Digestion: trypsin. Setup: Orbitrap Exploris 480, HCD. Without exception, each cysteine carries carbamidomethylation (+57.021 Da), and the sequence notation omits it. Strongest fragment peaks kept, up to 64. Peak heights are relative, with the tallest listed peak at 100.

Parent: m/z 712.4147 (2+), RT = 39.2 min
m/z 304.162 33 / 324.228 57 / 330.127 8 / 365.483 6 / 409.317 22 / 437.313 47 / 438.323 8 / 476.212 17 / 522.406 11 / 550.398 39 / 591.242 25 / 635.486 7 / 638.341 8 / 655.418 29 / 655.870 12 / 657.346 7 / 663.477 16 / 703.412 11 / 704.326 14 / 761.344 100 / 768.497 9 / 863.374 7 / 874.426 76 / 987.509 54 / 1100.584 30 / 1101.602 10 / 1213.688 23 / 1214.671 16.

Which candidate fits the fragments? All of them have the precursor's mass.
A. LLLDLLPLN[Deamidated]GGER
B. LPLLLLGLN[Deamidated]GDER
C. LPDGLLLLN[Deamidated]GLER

B, that is, LPLLLLGLN[Deamidated]GDER. Matches (b and y ions) = 2 for A, 14 for B and 3 for C.

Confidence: very high, 99%
Identified fragments:
  304.162 y2
  324.228 b3
  409.317 a4
  437.313 b4
  476.212 y4
  522.406 a5
  550.398 b5
  591.242 y5
  635.486 a6
  655.870 y12(2+)
  663.477 b6
  703.412 precursor-H2O(2+)
  704.326 y6
  761.344 y7
  874.426 y8
  987.509 y9
  1100.584 y10
  1213.688 y11